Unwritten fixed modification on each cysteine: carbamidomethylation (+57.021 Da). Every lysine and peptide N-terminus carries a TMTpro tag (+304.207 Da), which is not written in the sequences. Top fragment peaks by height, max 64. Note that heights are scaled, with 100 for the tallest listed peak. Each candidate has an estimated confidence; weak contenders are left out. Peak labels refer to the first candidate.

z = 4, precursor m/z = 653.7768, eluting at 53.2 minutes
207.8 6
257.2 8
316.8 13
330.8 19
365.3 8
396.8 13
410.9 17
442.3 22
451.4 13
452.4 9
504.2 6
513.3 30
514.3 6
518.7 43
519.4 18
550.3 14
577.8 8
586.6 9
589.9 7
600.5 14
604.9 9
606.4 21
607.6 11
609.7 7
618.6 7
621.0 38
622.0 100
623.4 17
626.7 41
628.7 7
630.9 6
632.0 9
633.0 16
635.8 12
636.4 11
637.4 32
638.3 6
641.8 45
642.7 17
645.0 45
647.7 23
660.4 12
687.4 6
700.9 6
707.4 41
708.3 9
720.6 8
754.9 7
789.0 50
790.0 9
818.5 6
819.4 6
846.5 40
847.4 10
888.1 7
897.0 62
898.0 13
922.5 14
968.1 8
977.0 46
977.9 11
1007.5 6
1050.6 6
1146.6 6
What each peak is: 550.3 = y4, 687.4 = y5 +H, 1007.5 = y7 +CC, 504.2 = y7²⁺, 577.8 = y8²⁺ +F, 606.4 = y9²⁺ +G, 707.4 = y11²⁺ +TT, 789.0 = y12²⁺ +Y, 846.5 = y13²⁺ +D, 897.0 = y14²⁺ +T, 977.0 = y15²⁺ +C, 1050.6 = y16²⁺ +F, 700.9 = y16³⁺, 442.3 = b1 +H, 513.3 = b2 +A, 257.2 = b2²⁺, 660.4 = b3 +F, 330.8 = b3²⁺, 410.9 = b4²⁺ +C, 518.7 = b6²⁺ +TD, 600.5 = b7²⁺ +Y, 888.1 = y14-H2O²⁺, 968.1 = y15-H2O²⁺, 514.3 = b2 isotope
Top hit: HAFCTDYTTGFCCHCQSR - 0.99
Formula: C102[13C]7H159N31[15N]2O34S4; Calculated mass: 2611.0786 Da; Precursor mass error: -0.2 ppm; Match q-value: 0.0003; Source protein: Nidogen-2 (Nid2, B5DFC9); Position in protein: 514-531; Measured neutral mass: 2611.078 Da

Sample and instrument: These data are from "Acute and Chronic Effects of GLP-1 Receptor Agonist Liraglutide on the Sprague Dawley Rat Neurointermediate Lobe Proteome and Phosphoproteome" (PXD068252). Origin (species): Rattus norvegicus. The proteins underwent trypsin digestion. Instrument = Orbitrap Fusion Lumos; fragmentation = CID. Low-resolution MS/MS; allow 0.5 m/z on fragment masses.